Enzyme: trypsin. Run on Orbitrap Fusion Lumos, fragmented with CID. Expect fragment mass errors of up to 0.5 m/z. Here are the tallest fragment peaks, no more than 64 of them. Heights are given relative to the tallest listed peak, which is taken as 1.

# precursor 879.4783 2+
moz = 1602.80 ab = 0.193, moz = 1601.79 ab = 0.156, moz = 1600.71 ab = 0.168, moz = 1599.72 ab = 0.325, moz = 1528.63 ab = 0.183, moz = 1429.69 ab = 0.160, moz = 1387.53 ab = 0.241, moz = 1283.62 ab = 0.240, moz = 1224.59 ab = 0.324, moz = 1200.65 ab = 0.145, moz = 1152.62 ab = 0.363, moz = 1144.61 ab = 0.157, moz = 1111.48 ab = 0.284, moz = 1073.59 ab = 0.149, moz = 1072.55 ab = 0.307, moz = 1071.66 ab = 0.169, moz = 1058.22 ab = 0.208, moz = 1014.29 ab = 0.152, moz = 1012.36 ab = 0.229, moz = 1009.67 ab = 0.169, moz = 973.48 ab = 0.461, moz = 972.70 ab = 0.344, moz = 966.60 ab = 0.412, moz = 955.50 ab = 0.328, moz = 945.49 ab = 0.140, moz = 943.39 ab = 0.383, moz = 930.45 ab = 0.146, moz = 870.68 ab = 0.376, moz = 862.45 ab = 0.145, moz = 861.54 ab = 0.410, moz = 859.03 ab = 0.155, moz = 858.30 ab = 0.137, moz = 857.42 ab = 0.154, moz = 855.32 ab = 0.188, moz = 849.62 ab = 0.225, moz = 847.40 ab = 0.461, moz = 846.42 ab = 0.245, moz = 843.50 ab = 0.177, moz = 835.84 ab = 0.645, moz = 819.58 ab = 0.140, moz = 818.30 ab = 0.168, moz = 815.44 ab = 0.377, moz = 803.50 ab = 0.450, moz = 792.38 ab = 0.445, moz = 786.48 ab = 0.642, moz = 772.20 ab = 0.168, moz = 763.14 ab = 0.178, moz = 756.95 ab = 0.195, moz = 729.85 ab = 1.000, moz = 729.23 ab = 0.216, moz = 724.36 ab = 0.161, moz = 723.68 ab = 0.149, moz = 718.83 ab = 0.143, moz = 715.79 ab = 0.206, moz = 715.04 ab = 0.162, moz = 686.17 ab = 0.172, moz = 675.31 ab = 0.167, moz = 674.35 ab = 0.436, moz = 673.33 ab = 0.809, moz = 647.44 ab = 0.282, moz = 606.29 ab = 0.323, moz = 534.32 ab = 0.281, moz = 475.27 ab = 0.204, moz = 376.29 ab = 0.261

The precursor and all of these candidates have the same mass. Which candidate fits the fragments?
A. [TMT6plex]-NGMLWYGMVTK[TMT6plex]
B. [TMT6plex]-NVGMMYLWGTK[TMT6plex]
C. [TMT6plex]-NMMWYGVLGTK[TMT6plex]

[TMT6plex]-NMMWYGVLGTK[TMT6plex], labeled C.

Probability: 0.99
Fragment assignments:
- 376.29: y1+
- 534.32: y3+
- 647.44: y4+
- 803.50: y6+
- 966.60: y7+
- 1152.62: y8+
- 1283.62: y9+
- 475.27: b2+
- 606.29: b3+
- 792.38: b4+
- 955.50: b5+
- 1012.36: b6+
- 1111.48: b7+
- 1224.59: b8+
- 870.68: precursor-H2O++